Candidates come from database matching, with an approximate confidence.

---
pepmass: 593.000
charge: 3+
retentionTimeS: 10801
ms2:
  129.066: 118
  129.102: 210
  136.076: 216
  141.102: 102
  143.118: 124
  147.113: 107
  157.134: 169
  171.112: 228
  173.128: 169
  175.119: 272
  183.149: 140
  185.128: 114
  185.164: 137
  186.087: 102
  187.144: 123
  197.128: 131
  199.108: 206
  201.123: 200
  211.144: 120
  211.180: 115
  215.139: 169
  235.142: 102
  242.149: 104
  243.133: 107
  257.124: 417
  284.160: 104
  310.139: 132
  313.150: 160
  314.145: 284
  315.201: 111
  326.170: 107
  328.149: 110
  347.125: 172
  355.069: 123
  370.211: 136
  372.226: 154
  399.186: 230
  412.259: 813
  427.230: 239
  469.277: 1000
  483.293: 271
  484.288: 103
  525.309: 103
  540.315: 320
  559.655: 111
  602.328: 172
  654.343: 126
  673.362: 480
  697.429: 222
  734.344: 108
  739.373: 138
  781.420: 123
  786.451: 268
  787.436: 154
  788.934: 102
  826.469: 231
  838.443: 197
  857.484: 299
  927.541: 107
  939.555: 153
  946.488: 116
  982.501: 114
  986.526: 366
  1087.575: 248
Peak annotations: 147.11 y1, 315.20 y3, 412.26 y4, 483.29 y5, 242.15 y5++, 697.43 y7, 826.47 y8, 939.56 y9, 129.07 b1, 186.09 b2, 314.15 b3, 427.23 b4, 739.37 b7, 838.44 b8, 129.10 y1-H2O, 201.12 y2-NH3, 313.15 internal PSQ, 654.34 internal PSQVLE
Hits:
* [Carbamidomethyl]-AGQLPSQVLETLAPPAK [moderate, 80%]

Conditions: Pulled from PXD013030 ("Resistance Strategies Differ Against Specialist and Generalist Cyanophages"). Sample details: organism: Synechococcus; treatment: uninfected. The protease used was trypsin. Instrument: Q Exactive; fragmentation: HCD.